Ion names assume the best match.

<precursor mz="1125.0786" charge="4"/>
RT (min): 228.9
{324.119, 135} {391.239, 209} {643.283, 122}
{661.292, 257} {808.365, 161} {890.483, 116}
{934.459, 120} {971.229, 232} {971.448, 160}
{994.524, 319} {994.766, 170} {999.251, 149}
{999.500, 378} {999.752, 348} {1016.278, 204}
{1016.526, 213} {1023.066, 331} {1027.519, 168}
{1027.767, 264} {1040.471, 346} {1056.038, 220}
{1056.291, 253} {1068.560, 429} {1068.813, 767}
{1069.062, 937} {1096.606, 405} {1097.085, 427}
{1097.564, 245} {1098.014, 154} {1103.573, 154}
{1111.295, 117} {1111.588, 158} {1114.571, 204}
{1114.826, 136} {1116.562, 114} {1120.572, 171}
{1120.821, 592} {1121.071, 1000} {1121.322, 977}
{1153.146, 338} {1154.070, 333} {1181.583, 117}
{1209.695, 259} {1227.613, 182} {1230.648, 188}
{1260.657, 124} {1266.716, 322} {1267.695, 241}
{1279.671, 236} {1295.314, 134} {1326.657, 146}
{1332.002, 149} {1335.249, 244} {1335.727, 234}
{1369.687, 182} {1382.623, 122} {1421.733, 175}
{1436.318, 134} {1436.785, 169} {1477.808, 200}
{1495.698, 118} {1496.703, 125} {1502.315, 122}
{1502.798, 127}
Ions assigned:
mz,ion
391.239,y_3
1023.066,y_19++
1096.606,y_20++
1153.146,y_21++
1209.695,y_22++
1266.716,y_23++
1335.249,y_24++
890.483,y_24+++
1230.648,y_33+++
1279.671,y_34+++
1068.560,y_38++++
324.119,b_3
661.292,b_6
808.365,b_7
1382.623,b_12
1495.698,b_13
1040.471,b_18++
1332.002,b_36+++
1369.687,b_37+++
643.283,b_6-H2O
1120.572,precursor-H2O++++
1120.821,precursor-NH3++++
1068.813,y_38++++ isotope
1069.062,y_38++++ 2nd isotope
1121.071,precursor-NH3++++ isotope
1121.322,precursor-NH3++++ 2nd isotope
1496.703,b_13 isotope
Peptide: [Gln->pyro-Glu]-QDPLSHFNMDTLLMTTHNLLFGGTETVGTTLRHAFLILMK
Estimated probability: 0.90
Could also be: none
Modifications: cyclisation to pyroglutamate on the N-terminus
Elemental formula: C202H318N52O58S3
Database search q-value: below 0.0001
Organism: Mus musculus
Precursor neutral mass: 4496.285 Da

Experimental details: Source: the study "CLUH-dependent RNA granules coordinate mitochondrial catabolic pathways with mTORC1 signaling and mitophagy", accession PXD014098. The sample material stems from Mus musculus. The study asks how the mRNA-binding protein CLUH organises mitochondrial metabolism in liver cells in response to nutrients. Label-free proteomics compared primary hepatocytes from liver-specific Cluh knockout mice and wild-type littermates, under basal glucose-rich medium and after 2 h of HBSS starvation. The enzyme used for digestion was trypsin. Instrument: Q Exactive, HCD.